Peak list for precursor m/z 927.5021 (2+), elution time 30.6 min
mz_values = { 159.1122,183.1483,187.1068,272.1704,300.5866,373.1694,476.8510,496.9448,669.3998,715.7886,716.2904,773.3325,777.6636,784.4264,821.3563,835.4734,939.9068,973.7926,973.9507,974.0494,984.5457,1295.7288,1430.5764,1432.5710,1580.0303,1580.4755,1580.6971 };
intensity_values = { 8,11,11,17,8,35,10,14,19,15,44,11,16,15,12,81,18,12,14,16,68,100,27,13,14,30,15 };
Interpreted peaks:
mz,ion
272.1704,y2
669.3998,y6
784.4264,y7
984.5457,y9
1295.7288,y12
187.1068,b2
159.1122,a2
373.1694,int. ISGD
Candidate: SVISGDPTISIDQLGVPR
P(correct): 0.90
Runners-up: nothing close
Mods: none
Calculated monoisotopic mass: 1852.9894 Da
Matched intensity: 42%
Backbone bonds with an ion: 6 of 17
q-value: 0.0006
Source protein: DNA-directed RNA polymerase subunit (SS50377_11244, V6LVF5)
Protein's organism: Spironucleus salmonicida
Measured neutral mass: 1852.990 Da

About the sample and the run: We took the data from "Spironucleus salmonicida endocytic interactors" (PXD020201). organism=Spironucleus salmonicida. Sample conditions: extract: native anti-HA co-immunoprecipitation eluate. The enzyme used for digestion was trypsin. Run on Orbitrap Fusion Lumos.